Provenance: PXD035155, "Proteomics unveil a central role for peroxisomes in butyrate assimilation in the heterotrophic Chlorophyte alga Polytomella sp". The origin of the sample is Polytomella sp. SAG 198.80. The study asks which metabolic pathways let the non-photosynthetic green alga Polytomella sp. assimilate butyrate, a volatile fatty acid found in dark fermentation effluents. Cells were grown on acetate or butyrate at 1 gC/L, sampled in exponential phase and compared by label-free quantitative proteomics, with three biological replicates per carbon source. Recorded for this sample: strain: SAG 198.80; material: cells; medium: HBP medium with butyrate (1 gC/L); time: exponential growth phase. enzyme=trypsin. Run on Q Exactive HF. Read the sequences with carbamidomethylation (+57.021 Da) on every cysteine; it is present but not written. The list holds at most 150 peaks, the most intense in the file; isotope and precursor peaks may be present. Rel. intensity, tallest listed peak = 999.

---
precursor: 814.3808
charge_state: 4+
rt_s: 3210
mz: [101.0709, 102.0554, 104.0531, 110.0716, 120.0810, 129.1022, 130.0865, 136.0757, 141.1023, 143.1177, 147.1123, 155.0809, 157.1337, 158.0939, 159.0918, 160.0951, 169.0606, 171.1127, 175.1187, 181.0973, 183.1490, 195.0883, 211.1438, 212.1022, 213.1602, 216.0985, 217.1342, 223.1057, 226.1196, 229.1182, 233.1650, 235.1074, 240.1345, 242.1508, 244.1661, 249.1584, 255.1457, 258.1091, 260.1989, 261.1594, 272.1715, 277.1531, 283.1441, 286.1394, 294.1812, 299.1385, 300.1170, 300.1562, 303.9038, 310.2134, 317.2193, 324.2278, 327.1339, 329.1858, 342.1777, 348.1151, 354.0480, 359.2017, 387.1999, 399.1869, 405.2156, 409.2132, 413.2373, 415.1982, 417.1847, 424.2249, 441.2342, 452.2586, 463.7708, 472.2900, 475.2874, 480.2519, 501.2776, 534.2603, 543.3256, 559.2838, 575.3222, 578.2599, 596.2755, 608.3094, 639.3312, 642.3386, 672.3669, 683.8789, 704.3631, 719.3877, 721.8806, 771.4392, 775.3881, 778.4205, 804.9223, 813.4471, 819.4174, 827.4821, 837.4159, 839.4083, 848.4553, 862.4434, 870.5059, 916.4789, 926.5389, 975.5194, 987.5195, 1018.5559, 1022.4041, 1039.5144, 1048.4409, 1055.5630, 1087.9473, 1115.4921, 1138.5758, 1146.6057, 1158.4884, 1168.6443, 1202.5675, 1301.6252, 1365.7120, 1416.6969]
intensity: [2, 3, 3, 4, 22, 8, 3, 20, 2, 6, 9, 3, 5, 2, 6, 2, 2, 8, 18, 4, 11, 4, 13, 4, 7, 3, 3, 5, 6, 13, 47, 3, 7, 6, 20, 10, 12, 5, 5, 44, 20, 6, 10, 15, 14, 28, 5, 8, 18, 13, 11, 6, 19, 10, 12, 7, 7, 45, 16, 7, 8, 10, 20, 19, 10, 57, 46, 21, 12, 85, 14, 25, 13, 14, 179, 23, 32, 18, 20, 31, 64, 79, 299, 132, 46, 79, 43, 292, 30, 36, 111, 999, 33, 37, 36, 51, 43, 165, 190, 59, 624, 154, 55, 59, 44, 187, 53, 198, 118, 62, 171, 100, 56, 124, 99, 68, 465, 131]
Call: EGVFYGQCSEICGANHSFMPIVVEAISPR 90%
Modifications: only the fixed ones; Molecular formula: C142H216N38O44S3; Calculated mass: 3253.4995 Da; Matched intensity: 23%; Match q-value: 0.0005; Protein match: cytochrome-c oxidase (PPAR00522_LOCUS13761, A0A7S0V2N7); Protein positions: 113-141; Neutral mass: 3253.494 Da; Residues the ladder does not order: E1-V3, F4-Y5, Q7-F18, P20-I21
Fragment annotation: 672.3669 (y6) | 771.4392 (y7) | 870.5059 (y8) | 543.3256 (y5) | 1087.9473 (b19++) | 472.2900 (y4) | 1301.6252 (y23++) | 359.2017 (y3) | 1022.4041 (b18++) | 120.0810 (imm(F)) | 413.2373 (internal VEAI) | 596.2755 (b5) | 136.0757 (imm(Y)) | 272.1715 (y2) | 415.1982 (b4-H2O) | 578.2599 (b5-H2O) | 175.1187 (y1) | 286.1394 (b3) | 310.2134 (internal PIV) | 342.1777 (y3-NH3) | 255.1457 (y2-NH3) | 300.1562 (internal VEA) | 110.0716 (imm(H)) | 104.0531 (imm(M)) | 102.0554 (a1) | 169.0606 (b2-H2O) | 158.0939 (y1-NH3) | 101.0709 (imm(Q))